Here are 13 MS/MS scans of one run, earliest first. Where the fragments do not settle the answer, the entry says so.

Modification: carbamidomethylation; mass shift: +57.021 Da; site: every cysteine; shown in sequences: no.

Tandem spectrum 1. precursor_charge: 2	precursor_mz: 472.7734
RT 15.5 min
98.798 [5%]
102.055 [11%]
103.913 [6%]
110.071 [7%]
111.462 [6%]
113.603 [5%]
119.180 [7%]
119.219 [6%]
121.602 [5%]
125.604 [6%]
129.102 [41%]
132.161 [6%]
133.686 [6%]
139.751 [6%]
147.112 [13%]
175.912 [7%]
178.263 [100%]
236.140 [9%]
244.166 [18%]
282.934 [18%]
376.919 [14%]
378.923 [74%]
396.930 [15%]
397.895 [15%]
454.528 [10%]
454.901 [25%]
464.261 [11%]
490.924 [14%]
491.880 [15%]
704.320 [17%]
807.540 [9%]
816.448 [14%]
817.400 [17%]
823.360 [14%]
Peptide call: not identified
Observed mass: 943.532 Da

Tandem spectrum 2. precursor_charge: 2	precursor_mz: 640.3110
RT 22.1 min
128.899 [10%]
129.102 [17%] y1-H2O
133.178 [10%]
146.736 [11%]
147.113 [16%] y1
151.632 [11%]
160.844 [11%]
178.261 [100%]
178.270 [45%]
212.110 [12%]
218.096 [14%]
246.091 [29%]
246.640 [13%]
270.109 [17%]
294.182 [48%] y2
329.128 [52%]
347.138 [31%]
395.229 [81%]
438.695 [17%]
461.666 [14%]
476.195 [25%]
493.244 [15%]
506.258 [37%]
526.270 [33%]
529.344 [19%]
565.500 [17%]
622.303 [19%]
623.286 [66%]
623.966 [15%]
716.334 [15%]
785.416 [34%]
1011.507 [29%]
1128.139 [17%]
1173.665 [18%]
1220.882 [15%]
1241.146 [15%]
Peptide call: KNEEAADEVFK
Confidence in the match: 0.60
Observed mass: 1278.607 Da

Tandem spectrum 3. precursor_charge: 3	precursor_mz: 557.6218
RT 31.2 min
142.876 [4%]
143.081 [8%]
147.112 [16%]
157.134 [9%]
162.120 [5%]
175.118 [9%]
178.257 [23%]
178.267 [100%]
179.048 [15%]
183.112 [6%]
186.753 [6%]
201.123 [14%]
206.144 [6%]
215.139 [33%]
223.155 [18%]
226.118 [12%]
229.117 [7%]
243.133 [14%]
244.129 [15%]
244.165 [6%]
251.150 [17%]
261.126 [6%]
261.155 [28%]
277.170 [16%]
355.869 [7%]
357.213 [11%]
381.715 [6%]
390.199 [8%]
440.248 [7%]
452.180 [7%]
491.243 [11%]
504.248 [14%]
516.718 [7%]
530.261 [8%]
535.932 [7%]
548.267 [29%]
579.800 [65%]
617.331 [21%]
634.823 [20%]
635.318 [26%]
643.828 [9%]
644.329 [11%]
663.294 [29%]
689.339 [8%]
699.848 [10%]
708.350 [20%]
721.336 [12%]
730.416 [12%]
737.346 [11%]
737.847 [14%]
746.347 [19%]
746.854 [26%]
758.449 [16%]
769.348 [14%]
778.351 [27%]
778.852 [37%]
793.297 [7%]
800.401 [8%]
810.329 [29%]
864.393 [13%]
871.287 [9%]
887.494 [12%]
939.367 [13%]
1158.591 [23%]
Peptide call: unassigned
Observed mass: 1669.844 Da
Part of the spectrum fits: IDKLM[Oxidation]IEM[Oxidation]DGTENK/3 at m/z 556.93, with 147.11: y1 | 229.12: b2 | 261.16: y2 | 357.21: b3 | 390.20: y3 | 491.24: y4 | 548.27: y5 | 617.33: b5 | 663.29: y6 | 730.42: b6 | 810.33: y7 | 939.37: y8

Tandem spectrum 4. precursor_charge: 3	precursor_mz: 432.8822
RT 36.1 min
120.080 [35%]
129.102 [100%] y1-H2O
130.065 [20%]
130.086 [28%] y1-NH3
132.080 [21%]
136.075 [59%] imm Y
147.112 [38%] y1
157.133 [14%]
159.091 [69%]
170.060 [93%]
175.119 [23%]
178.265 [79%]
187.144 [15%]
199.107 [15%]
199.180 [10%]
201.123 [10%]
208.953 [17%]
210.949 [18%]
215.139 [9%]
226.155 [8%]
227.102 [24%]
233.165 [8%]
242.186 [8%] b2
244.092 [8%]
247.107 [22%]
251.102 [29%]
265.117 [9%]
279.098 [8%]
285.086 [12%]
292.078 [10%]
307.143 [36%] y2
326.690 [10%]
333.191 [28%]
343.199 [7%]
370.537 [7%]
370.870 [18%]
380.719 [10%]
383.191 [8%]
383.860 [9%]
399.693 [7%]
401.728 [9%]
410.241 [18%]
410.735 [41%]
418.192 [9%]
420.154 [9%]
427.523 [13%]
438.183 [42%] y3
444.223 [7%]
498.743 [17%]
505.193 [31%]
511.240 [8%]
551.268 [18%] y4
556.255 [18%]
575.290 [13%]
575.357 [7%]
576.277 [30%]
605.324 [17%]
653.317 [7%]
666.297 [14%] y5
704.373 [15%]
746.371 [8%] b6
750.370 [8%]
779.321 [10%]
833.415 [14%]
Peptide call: LKPEYDIMCK
Confidence in the match: 0.95
Share of listed intensity explained: 26%; Cleavages seen: 6 of 9; Observed mass: 1295.625 Da

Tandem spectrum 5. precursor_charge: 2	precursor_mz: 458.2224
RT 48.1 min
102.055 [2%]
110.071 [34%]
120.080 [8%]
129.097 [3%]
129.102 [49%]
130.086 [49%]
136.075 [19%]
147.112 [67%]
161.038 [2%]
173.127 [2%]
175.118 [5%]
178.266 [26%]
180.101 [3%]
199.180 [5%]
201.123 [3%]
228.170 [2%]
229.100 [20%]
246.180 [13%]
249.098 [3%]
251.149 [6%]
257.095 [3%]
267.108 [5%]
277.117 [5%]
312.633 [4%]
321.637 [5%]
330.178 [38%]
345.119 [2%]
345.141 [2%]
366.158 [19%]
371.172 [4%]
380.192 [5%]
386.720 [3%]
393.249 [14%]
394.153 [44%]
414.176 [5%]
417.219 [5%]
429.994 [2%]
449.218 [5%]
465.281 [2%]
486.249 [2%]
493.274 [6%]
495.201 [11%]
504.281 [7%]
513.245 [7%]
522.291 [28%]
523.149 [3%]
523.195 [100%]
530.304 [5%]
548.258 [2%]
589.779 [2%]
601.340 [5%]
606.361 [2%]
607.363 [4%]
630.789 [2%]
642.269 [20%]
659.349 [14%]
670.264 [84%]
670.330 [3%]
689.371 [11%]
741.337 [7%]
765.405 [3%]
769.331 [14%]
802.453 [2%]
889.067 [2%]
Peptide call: unassigned
Observed mass: 914.430 Da
Part of the spectrum fits: HLEIIYAINQR/3 at m/z 457.26, with 175.12: y1 | 251.15: b2 | 380.19: b3 | 417.22: y3 | 493.27: b4 | 530.30: y4 | 601.34: y5 | 606.36: b5

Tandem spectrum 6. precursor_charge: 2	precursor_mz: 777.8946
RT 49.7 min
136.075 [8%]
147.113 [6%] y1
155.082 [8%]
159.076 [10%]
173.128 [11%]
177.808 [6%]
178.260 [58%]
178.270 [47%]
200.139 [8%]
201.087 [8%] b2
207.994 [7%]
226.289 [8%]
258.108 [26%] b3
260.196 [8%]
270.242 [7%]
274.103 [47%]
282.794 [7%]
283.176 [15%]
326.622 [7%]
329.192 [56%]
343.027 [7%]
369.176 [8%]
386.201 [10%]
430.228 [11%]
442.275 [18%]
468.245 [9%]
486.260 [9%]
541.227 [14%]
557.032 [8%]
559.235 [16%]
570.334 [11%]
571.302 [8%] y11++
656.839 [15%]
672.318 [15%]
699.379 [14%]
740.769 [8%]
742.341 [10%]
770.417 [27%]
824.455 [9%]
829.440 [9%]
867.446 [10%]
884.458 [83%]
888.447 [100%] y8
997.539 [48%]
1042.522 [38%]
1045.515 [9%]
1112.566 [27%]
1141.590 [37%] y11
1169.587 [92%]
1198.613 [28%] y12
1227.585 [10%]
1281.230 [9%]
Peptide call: AEGVGPGVPGEVEMVK
Confidence in the match: 0.90
Share of listed intensity explained: 20%; Cleavages seen: 6 of 15; Observed mass: 1553.775 Da

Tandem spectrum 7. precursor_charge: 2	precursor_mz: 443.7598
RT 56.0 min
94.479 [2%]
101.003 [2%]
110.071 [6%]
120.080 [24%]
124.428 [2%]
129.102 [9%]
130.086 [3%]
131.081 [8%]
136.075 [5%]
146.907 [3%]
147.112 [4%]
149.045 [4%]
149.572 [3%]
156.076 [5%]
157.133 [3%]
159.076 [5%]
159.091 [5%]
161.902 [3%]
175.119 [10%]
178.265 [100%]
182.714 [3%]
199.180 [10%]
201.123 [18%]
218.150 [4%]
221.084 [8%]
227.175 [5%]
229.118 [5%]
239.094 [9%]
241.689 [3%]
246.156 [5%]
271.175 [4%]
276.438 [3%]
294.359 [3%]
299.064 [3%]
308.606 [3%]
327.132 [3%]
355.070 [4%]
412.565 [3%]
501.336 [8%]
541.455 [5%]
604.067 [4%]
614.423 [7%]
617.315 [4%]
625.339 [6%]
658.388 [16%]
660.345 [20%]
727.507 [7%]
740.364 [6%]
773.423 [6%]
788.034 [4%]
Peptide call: unidentified
Observed mass: 885.505 Da

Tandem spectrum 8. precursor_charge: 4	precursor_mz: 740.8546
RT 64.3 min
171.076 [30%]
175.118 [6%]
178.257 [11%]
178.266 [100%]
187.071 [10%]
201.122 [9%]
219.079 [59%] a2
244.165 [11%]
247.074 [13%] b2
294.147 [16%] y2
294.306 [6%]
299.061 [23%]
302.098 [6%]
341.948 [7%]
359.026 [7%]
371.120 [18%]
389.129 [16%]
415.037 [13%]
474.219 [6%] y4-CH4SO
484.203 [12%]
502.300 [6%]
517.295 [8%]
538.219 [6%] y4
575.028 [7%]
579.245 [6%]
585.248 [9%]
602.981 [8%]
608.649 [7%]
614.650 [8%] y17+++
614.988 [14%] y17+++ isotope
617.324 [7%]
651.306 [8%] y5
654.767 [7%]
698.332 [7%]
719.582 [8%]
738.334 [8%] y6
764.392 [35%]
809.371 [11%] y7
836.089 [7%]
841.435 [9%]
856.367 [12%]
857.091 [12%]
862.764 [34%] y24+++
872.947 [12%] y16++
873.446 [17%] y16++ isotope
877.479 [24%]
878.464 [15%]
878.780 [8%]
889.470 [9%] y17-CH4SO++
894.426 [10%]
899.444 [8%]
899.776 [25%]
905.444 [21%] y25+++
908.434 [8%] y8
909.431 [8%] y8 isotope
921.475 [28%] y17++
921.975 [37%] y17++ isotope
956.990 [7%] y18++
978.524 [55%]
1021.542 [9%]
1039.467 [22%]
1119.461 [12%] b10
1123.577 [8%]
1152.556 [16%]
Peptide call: DMQGTEEEKAPPALFGHTLVASLEDM[Oxidation]K
Confidence in the match: 0.90
Share of listed intensity explained: 35%; Cleavages seen: 11 of 26; Observed mass: 2959.389 Da

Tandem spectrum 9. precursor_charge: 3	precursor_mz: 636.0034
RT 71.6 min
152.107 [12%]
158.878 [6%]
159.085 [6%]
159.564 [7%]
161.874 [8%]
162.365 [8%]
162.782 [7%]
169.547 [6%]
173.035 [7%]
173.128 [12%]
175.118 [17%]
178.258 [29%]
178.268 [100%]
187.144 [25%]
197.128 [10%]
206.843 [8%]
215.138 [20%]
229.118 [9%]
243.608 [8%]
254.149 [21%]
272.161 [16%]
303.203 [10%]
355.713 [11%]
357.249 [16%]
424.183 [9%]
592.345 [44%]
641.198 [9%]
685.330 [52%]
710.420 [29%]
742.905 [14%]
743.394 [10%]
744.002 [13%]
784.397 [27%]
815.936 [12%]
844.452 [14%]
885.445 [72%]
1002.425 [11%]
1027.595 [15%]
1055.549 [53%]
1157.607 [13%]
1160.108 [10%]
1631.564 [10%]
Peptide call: no confident match
Observed mass: 1904.988 Da

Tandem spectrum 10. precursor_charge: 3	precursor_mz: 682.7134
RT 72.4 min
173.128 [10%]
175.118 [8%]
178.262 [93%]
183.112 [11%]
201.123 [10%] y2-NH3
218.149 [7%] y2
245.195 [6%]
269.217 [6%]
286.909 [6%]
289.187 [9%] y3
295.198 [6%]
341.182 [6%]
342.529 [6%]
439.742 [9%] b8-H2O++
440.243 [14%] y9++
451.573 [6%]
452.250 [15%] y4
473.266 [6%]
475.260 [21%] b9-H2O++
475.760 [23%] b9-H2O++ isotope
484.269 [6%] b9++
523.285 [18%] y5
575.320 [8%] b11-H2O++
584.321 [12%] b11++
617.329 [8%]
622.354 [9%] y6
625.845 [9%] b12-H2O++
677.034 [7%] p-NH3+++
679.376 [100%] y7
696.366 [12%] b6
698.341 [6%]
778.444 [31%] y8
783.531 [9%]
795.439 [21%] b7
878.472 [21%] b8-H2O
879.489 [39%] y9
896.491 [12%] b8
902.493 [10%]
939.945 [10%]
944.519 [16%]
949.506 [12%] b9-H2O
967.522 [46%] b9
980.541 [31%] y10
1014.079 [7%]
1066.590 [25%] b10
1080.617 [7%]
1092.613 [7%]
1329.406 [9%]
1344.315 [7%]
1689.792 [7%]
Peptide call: KGFSYLVTAVTTVGVAYAAK
Confidence in the match: 0.99
Share of listed intensity explained: 66%; Cleavages seen: 13 of 19; Observed mass: 2045.118 Da

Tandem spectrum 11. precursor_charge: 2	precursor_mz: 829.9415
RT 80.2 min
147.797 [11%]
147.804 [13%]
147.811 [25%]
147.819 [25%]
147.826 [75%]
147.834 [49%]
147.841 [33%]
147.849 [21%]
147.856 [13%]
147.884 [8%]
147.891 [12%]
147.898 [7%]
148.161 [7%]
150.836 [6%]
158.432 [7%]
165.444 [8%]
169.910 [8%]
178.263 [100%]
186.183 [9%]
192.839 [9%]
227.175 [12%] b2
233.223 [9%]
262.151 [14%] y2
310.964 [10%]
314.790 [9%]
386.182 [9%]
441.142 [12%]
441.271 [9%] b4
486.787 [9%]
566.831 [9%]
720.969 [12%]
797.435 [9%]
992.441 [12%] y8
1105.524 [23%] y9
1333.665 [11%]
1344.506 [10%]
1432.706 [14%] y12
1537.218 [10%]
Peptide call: ILVDILENQLMDSR
Confidence in the match: 0.90
Share of listed intensity explained: 13%; Cleavages seen: 5 of 13; Observed mass: 1657.868 Da

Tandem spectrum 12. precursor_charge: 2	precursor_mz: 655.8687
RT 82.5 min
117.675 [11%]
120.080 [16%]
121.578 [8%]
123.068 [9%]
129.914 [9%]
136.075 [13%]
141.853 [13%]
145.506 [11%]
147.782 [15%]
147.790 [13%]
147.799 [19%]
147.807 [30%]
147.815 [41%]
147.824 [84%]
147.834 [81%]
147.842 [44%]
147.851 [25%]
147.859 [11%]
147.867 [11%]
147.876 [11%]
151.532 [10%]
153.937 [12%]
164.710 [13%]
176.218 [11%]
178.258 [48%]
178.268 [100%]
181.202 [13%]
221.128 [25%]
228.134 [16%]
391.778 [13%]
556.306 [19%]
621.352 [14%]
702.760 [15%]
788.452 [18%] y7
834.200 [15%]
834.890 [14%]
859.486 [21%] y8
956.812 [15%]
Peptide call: [Gln->pyro-Glu]-QLVQALQASLEK
Confidence in the match: 0.55
Observed mass: 1309.723 Da

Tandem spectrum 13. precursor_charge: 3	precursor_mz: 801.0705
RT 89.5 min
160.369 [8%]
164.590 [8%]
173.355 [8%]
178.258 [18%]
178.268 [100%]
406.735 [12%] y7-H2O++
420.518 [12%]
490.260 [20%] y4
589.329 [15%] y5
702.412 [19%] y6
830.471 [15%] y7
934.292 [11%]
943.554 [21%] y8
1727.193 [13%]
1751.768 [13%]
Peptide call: ELDLSNNCLGDAGVLQLVESVR
Confidence in the match: 0.60
Observed mass: 2400.190 Da

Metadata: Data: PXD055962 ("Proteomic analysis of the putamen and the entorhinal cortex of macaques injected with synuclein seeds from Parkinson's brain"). Digestion enzyme: trypsin. Spectra were acquired by HCD fragmentation; the instrument was Orbitrap Fusion Lumos.